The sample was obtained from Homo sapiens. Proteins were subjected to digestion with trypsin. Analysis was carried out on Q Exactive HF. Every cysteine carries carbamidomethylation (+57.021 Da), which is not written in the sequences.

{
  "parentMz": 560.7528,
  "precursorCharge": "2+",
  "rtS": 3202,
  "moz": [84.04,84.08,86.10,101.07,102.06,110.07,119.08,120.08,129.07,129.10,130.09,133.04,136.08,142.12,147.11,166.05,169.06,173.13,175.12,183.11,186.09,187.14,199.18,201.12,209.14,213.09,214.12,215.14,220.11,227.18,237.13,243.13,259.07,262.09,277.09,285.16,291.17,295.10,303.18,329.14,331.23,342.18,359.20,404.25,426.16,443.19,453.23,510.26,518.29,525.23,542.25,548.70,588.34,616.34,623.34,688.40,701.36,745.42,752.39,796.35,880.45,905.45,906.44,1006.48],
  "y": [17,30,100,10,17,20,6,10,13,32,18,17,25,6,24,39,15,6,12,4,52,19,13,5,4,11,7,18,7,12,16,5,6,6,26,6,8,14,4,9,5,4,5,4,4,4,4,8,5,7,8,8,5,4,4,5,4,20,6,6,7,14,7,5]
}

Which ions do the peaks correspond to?
166.05 y1 +M(ox); 295.10 y2 +E; 186.09 b2 +GQ; 285.16 b3 +V; 342.18 b4 +G; 277.09 y2-H2O; 169.06 b2-NH3; 84.04 imm. E-H2O; 101.07 imm. Q; 102.06 imm. E

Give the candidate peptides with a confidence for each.
GQVGGDVNVEM(ox) (99%)